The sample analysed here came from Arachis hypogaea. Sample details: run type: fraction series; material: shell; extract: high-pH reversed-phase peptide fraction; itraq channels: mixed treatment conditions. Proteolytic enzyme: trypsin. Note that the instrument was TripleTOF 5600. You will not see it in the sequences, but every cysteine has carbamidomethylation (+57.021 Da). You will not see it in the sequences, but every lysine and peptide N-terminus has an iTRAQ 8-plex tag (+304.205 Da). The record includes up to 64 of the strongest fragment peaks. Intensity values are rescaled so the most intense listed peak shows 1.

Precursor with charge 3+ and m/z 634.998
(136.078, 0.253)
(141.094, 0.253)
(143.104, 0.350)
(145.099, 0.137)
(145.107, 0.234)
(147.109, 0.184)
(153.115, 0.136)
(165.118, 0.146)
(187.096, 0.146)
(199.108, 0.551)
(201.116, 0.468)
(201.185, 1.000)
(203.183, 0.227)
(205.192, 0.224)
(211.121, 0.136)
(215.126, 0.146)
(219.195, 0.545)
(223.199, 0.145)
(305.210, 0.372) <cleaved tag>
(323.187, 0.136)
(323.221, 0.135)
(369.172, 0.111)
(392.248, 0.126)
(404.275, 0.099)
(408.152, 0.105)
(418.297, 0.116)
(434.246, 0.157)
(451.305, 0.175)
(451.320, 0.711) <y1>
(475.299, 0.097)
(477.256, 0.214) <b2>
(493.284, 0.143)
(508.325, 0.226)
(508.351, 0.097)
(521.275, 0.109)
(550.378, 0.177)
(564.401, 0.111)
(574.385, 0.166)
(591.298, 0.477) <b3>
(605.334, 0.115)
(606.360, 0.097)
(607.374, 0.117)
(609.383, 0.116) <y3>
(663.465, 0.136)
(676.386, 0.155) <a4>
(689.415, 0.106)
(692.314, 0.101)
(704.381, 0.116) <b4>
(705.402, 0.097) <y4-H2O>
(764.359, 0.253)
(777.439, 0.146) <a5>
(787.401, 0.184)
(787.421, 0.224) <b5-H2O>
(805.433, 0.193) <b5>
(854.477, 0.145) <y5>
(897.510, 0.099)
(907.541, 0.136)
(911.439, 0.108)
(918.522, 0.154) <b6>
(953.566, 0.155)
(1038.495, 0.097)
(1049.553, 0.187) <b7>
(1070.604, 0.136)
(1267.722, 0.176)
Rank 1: GDNITLMMNTGK
Confidence: 99%
Chemical formula: C66[13C]14H139N21[15N]2O25S2
Monoisotopic mass: 1902.0164 Da
Matched intensity: 26%
Bond coverage: 8 of 11
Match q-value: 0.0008
Protein's organism: Arachis hypogaea
Neutral mass: 1901.972 Da
Residues whose order the peaks leave open: G1-D2, M8-N9, T10-G11